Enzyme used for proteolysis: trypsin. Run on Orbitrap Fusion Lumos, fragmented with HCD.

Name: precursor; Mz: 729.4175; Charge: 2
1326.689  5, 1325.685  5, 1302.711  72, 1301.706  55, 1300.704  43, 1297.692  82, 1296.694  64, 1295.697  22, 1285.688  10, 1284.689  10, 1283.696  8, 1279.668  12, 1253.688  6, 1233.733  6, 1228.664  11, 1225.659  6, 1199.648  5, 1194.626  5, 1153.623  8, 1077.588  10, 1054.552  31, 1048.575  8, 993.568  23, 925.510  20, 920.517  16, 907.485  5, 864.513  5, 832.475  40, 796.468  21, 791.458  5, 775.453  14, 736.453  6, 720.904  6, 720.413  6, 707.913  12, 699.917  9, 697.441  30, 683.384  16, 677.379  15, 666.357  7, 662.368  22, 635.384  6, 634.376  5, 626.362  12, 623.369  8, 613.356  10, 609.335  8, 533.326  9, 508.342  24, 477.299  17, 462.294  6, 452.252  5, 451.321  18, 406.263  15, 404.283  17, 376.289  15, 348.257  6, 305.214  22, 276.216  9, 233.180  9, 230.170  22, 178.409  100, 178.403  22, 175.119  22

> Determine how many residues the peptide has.
11 residues.

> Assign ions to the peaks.
175.12  y1 +R
626.36  y6
683.38  y7 +G
796.47  y8 +L
925.51  y9 +E
1054.55  y10 +E
404.28  b1 +[TMTpro]-V
533.33  b2 +E
662.37  b3 +E
775.45  b4 +L
832.48  b5 +G
609.34  y6-NH3
666.36  y7-NH3
376.29  a1
634.38  a3
720.41  parent-H2O++
720.90  parent-NH3++
452.25  internal PPSAV
305.21  whole tag

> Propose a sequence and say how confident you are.
[TMTpro]-VEELGPPSAVR
Match confidence: confident, 99%
Alternatives: none in contention

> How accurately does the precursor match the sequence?
The error is -0.4 ppm, given a calculated m/z of 729.4178.

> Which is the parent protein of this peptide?
PHD finger protein 1 (PHF1, O43189), residues 384 to 394.